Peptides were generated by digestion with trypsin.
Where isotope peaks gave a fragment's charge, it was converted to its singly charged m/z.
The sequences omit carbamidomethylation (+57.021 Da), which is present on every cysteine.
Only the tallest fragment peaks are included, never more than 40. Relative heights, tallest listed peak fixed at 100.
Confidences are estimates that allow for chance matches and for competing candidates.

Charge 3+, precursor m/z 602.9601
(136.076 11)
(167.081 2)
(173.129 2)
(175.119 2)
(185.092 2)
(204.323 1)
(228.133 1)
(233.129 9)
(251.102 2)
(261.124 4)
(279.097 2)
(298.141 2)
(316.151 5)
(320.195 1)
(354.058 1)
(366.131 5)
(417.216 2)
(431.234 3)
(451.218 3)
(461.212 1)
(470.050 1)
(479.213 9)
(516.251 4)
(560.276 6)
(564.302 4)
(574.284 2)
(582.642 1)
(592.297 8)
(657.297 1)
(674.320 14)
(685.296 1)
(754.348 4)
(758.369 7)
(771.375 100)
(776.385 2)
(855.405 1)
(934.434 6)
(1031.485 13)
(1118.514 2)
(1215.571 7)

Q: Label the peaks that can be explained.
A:
y1	175.119
y4	431.234
y5	560.276
y6	674.320
y7	771.375
y8	934.434
y9	1031.485
y9 2+	516.251
y10	1118.514
y11	1215.571
b3	316.151
b4	479.213
b5	592.297
b7	776.385
y6-NH3	657.297
y7-NH3	754.348
b3-H2O	298.141
b4-H2O	461.212
b5-H2O	574.284
b7-H2O	758.369
a2	173.129
a4	451.218
a5	564.302
PS-H2O internal	167.081
PS internal	185.092
PY-CO internal	233.129
DY-CO internal	251.102
PY internal	261.124
DY internal	279.097
SDY internal	366.131
imm. Y	136.076

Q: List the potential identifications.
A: LSDYLPSPYPNENAAR, probability 99%